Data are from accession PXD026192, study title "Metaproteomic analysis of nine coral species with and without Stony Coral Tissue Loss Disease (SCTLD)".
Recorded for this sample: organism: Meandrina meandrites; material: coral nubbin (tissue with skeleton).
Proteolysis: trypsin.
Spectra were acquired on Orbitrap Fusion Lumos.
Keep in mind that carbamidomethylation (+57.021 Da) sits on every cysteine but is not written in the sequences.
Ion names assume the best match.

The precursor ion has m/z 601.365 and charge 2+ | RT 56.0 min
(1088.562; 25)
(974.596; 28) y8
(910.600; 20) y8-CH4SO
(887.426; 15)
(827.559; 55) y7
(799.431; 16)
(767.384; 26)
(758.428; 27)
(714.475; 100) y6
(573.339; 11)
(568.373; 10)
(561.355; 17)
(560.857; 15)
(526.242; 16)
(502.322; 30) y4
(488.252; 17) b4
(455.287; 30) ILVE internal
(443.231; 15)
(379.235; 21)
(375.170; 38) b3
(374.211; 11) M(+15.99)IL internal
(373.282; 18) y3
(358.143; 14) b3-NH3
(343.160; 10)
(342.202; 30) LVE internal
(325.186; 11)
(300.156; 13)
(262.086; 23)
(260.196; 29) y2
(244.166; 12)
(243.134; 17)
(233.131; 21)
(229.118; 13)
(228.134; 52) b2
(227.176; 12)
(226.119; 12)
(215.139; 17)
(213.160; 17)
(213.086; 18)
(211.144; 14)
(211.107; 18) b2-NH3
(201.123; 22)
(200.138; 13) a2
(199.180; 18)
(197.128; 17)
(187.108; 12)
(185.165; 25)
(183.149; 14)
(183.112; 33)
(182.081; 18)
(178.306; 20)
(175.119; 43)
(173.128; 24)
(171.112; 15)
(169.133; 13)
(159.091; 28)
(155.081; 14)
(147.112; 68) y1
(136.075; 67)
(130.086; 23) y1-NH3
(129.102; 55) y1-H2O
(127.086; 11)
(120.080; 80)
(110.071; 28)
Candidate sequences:
1. LNM(+15.99)ILVEILK 0.99
Elemental formula: C55H100N12O15S; Theoretical neutral mass: 1200.7152 Da; Explained intensity: 41%; Cleavages seen: 7 of 9; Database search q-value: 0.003; Order not shown by the fragments: L1-N2, L5-V6